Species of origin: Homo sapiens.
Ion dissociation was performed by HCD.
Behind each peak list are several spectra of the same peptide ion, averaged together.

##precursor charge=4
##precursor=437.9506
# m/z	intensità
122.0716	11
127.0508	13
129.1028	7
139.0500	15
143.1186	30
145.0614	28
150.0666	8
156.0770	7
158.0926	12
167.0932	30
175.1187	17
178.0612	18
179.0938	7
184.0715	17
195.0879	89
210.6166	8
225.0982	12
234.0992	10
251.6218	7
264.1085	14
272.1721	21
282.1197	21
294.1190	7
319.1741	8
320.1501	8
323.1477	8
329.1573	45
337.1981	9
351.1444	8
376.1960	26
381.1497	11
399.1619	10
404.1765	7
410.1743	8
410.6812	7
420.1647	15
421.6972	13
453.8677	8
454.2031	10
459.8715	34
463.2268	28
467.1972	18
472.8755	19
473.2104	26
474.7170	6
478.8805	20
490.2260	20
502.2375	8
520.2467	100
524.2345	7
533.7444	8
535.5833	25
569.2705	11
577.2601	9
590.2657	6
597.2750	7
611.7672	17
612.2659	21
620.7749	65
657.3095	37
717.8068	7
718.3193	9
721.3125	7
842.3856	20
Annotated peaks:
175.1187 y1 +R
319.1741 y3 +SG
376.1960 y4 +G
463.2268 y5 +S
520.2467 y6 +G
657.3095 y7 +H
329.1573 y7^2
842.3856 y9 +GQ
421.6972 y9^2
490.2260 y10^2 +H
533.7444 y11^2 +S
577.2601 y12^2 +S
620.7749 y13^2 +S
459.8715 y14^3 +H
717.8068 y15^2 +G
478.8805 y15^3
535.5833 y17^3 +GL
145.0614 b2 +GS
454.2031 b10^2
158.0926 y1-NH3
502.2375 y6-H2O
251.6218 y6-H2O^2
320.1501 y7-H2O^2
611.7672 y13-H2O^2
612.2659 y13-NH3^2
127.0508 b2-H2O
184.0715 b3-H2O
167.0932 GH-CO internal
195.0879 GH internal
225.0982 HS internal
264.1085 GHS-H2O internal
282.1197 GHS internal
323.1477 HGQ internal
399.1619 HSSS internal
410.1743 SHGQ internal
718.3193 y15^2 13C
Best match: GSGLGHSSSHGQHGSGSGR
ID confidence: secure, 99%
Alternative assignments: n/a
Modified residues: none
Formula: C67H105N29O27
Calculated monoisotopic mass: 1747.7735 Da
Backbone bonds with an ion: 14 of 18
Residues whose order the peaks leave open: G1-S2, G3-L4, G11-Q12, S17-G18